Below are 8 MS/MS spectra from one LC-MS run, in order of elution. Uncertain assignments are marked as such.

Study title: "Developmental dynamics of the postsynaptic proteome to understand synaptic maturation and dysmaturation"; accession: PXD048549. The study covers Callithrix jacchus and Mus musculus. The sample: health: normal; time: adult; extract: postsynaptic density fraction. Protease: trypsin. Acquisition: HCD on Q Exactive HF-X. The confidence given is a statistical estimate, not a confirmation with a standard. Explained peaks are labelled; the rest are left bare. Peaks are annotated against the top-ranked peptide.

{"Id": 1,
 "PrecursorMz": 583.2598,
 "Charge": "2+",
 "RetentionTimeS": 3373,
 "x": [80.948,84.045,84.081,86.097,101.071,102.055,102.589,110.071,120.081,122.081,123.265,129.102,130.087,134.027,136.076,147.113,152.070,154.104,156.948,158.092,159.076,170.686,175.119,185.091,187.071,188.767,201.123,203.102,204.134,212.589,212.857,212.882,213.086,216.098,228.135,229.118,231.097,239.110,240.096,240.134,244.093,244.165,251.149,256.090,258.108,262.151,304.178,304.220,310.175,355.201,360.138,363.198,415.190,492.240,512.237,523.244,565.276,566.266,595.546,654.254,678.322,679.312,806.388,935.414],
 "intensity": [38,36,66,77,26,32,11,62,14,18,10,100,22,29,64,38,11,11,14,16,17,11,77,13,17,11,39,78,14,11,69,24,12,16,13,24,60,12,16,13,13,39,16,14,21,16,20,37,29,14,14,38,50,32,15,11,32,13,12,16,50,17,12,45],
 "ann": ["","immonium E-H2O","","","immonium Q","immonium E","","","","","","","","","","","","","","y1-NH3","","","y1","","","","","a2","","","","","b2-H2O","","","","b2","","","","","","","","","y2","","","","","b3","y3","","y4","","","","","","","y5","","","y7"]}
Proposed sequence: TEEQWETSR
Reliability: 0.99
Calculated monoisotopic mass: 1164.5047 Da

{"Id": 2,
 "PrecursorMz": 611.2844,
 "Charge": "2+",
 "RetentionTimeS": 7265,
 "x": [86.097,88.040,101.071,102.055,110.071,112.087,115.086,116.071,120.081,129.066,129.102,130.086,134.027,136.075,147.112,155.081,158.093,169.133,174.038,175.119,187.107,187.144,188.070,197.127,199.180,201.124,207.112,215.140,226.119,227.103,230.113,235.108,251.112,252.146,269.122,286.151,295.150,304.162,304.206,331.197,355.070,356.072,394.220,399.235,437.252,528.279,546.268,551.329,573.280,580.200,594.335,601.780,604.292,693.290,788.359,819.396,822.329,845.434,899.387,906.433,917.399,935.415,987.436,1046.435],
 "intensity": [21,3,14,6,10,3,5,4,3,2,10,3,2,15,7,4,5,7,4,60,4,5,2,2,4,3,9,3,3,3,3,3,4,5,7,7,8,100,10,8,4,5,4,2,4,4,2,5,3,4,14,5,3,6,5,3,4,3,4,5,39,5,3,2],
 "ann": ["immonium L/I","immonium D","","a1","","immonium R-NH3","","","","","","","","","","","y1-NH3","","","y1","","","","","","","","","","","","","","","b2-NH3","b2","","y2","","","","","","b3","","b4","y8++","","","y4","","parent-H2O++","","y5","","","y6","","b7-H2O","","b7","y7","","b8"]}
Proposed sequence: ERLELC(cm)DER selected as M+1
Reliability: 0.99
Calculated monoisotopic mass: 1219.5503 Da

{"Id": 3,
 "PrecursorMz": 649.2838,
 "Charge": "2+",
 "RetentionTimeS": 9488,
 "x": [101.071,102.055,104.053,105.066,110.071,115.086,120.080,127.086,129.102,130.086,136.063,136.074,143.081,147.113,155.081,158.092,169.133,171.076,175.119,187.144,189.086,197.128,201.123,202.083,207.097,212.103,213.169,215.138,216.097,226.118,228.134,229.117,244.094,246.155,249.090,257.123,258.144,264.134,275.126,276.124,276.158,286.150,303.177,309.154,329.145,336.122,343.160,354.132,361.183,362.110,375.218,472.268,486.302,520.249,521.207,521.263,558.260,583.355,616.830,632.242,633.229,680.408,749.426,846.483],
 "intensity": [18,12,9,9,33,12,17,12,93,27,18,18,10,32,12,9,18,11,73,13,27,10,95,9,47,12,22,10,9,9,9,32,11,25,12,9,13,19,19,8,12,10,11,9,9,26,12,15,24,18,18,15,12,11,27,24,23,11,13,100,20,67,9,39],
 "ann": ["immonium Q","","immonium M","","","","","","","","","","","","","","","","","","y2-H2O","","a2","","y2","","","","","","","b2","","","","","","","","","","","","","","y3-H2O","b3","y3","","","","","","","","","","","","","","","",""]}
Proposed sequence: DLNSQADSLM(ox)TS
Reliability: 0.70
Not ruled out: anything else, 0.30

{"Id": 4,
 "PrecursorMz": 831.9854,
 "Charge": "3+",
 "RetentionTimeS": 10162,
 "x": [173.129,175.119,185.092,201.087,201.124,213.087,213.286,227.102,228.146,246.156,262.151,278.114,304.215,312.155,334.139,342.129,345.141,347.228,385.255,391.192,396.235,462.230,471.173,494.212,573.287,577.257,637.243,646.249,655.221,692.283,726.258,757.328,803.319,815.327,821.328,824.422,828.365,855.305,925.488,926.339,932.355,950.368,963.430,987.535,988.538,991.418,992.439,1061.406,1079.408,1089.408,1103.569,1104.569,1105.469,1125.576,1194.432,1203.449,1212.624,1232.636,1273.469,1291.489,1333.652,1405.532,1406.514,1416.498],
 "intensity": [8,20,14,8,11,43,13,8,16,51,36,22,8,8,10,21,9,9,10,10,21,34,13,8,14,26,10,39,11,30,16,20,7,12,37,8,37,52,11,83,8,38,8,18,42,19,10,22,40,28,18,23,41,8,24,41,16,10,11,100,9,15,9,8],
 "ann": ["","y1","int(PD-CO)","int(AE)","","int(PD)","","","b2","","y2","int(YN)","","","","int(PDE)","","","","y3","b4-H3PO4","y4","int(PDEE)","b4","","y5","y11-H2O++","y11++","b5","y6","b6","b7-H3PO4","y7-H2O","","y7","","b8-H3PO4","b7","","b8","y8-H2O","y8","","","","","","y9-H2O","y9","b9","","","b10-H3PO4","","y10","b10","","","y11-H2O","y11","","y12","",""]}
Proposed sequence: RAS(ph)VC(cm)AEAYNPDEEEDDAESR
Reliability: 0.98
Calculated monoisotopic mass: 2492.9275 Da

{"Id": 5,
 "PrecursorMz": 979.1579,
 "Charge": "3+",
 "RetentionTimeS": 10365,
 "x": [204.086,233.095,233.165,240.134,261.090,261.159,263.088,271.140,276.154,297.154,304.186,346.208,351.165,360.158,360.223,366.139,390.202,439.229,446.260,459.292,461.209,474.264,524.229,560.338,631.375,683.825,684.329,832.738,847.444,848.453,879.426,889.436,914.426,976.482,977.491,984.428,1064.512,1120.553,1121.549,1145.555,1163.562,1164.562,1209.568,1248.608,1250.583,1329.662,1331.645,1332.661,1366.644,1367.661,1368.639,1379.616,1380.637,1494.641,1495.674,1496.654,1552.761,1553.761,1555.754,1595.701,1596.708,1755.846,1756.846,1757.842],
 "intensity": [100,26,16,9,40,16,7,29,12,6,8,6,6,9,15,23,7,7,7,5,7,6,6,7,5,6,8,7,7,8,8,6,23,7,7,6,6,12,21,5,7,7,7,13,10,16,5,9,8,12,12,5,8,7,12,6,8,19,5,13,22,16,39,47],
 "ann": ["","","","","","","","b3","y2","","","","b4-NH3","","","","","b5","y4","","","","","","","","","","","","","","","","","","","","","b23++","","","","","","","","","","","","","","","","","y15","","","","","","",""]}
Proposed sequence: AQAPAPPAEEPKPVEAPAAHSDQTVAVKE
Reliability: 0.40
Not ruled out: anything else, 0.60

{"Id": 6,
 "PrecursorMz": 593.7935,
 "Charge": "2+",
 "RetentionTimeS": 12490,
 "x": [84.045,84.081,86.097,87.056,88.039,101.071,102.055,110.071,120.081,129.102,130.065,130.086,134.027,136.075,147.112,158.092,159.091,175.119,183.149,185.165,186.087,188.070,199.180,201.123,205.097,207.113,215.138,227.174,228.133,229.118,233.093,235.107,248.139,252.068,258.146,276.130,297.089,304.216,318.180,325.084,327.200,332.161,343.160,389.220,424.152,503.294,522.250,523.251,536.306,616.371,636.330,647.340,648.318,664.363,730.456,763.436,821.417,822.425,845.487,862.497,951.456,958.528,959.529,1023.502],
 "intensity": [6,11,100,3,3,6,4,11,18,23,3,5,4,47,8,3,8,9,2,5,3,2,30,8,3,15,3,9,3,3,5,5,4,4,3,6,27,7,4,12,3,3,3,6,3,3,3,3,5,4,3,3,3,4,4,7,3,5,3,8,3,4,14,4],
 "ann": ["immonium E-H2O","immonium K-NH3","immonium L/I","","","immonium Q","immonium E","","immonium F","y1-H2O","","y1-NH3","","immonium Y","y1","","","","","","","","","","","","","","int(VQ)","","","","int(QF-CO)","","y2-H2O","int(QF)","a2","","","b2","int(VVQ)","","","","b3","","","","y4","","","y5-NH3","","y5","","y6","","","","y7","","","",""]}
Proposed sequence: YC(cm)VVQFLEK
Reliability: 0.95
Calculated monoisotopic mass: 1185.5740 Da

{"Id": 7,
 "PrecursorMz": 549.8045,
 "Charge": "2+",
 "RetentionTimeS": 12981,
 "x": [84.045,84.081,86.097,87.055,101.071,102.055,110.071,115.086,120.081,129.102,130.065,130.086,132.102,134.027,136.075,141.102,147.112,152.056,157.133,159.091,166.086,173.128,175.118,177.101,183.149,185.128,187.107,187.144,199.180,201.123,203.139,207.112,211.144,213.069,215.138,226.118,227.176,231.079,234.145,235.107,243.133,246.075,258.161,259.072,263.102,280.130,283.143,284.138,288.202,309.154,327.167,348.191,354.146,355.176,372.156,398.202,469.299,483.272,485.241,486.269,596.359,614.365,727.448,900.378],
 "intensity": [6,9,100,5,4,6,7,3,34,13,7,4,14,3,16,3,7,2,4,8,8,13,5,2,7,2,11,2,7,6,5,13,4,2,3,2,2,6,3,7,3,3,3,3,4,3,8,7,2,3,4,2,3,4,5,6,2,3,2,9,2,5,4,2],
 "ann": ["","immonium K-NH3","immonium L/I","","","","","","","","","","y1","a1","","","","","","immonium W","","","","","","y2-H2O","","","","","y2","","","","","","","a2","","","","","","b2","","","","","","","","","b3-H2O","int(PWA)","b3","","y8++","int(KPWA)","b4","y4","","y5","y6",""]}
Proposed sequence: C(cm)PLLKPWAL
Reliability: 0.90
Calculated monoisotopic mass: 1097.5943 Da

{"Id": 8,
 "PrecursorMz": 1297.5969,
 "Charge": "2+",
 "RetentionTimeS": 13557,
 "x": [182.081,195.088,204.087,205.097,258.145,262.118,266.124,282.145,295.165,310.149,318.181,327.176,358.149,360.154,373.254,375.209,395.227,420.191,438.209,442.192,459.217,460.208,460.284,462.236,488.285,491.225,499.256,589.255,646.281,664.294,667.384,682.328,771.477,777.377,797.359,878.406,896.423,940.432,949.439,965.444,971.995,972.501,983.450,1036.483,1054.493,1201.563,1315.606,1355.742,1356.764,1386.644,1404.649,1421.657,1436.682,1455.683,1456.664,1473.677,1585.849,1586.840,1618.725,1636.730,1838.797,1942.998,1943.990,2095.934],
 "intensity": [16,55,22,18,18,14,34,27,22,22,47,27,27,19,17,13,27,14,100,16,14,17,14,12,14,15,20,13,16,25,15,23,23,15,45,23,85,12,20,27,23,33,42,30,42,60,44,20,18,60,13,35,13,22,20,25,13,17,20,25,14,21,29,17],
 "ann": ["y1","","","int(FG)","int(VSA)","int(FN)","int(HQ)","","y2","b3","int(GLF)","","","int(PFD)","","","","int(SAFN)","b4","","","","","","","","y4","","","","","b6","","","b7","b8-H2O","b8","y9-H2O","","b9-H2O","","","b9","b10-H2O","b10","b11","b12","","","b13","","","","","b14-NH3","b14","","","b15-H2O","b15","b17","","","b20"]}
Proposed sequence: ATHQPFDVSAFNASYSDSGLFGIY
Reliability: 0.99
Calculated monoisotopic mass: 2593.1761 Da